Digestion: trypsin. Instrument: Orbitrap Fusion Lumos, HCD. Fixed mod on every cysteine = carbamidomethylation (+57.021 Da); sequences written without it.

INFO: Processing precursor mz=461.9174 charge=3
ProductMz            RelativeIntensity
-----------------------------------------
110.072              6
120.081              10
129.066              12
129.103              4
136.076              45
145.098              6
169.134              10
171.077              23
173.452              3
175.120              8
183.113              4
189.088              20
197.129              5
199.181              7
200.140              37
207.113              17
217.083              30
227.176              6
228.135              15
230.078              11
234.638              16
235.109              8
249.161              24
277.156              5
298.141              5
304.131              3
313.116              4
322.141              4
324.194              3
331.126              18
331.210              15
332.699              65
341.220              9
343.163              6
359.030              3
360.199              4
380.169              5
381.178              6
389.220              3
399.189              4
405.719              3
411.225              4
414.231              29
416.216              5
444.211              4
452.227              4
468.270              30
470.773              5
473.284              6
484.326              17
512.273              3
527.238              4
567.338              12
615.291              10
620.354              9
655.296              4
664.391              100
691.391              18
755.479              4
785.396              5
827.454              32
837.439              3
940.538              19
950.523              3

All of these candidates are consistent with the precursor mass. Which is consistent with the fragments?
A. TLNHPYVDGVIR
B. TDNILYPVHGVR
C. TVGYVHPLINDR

B; TDNILYPVHGVR. A count of matched b and y ions gives 2 for A, 14 for B and 1 for C.

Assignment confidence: 99%
Marked peaks:
175.12 → y1
331.21 → y3
468.27 → y4
234.64 → y4++
567.34 → y5
664.39 → y6
332.70 → y6++
827.45 → y7
414.23 → y7++
940.54 → y8
470.77 → y8++
217.08 → b2
331.13 → b3
444.21 → b4
405.72 → y7-NH3++
313.12 → b3-H2O
189.09 → a2
416.22 → a4
169.13 → int PV-CO
197.13 → int PV
199.18 → int IL-CO
200.14 → int NI-CO
227.18 → int IL
228.14 → int NI
230.08 → int DN
249.16 → int LY-CO
277.16 → int LY
341.22 → int NIL
343.16 → int DNI
110.07 → H immonium
136.08 → Y immonium